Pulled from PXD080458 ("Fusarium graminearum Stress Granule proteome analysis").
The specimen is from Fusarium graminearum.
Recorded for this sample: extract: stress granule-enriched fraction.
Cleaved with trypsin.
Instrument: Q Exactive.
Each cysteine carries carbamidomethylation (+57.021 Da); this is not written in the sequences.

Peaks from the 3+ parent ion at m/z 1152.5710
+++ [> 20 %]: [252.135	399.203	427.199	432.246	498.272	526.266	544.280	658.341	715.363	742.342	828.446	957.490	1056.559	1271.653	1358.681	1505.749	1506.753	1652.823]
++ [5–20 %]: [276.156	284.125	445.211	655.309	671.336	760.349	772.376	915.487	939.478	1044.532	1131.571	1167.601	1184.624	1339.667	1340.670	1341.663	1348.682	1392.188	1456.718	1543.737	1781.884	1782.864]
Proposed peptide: EPAFVESPLYKDQGIEFFSSQVELGPEGVEK (0.99)
Mods: none
Precursor error: +2.6 ppm
Bonds covered: 16 of 30
Measured neutral mass: 3454.691 Da
Stretches of unproven order: E1-F4, P8-E16, P26-E27, G28-V29, E30-K31
Assigned peaks:
276.156 y2
284.125 int. GPE
427.199 b4-H2O
432.246 y4
445.211 b4
526.266 b5-H2O
544.280 b5
655.309 b6-H2O
658.341 y6
671.336 y13-NH3++
715.363 y7
742.342 b7-H2O
760.349 b7
772.376 b14-H2O++
828.446 y8
939.478 y9-H2O
957.490 y9
1056.559 y10
1167.601 y11-NH3
1184.624 y11
1271.653 y12
1339.667 y24-H2O++
1340.670 y13-H2O
1341.663 y13-NH3
1348.682 y24++
1358.681 y13
1392.188 y25++
1456.718 y26++
1505.749 y14
1506.753 y14 iso1
1543.737 b14-H2O
1652.823 y15